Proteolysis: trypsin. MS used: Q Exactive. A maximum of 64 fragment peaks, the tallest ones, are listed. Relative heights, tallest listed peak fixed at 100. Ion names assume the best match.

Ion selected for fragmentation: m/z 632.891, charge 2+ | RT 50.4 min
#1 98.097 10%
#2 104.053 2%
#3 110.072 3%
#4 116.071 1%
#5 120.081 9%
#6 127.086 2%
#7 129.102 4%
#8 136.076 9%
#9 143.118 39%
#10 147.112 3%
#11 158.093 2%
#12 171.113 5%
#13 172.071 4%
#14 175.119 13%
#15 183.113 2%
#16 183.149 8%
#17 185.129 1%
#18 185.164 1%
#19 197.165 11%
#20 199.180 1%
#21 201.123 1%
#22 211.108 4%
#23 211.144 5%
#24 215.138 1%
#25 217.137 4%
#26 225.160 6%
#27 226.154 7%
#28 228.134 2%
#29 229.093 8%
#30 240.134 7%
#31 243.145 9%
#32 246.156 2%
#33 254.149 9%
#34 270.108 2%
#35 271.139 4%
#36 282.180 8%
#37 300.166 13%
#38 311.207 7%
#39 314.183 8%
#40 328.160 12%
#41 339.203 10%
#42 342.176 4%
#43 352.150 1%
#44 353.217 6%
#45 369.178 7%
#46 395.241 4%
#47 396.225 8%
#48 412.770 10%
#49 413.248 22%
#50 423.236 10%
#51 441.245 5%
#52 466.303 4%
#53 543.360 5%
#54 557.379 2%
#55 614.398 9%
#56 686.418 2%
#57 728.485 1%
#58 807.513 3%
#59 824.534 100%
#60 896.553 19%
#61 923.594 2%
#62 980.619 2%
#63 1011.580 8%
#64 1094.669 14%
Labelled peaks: 824.534 [y8] | 143.118 [a2] | 413.248 [a6] | 1094.669 [y12] | 175.119 [y1] | 423.236 [b6-H2O] | 412.770 [y8^2] | 254.149 [GVP internal] | 614.398 [y6] | 314.183 [a5] | 183.149 [PL-CO internal] | 282.180 [PLA internal] | 353.217 [PLAA internal] | 543.360 [y5] | 171.113 [b2] | 211.144 [PL internal] | 441.245 [b6] | 271.139 [GGGV internal] | 342.176 [b5] | 172.071 [GGG internal] | 466.303 [PLAAL internal] | 807.513 [y8-NH3] | 246.156 [y2] | 980.619 [y10] | 158.093 [y1-NH3] | 228.134 [b3] | 923.594 [y9] | 185.129 [LA internal]
Proposed peptides:
#1 GLGGGVPLAALLAR (low, 50%)
#2 GIGGGVPLAALLAR (low, 50%)
Observed mass: 1263.767 Da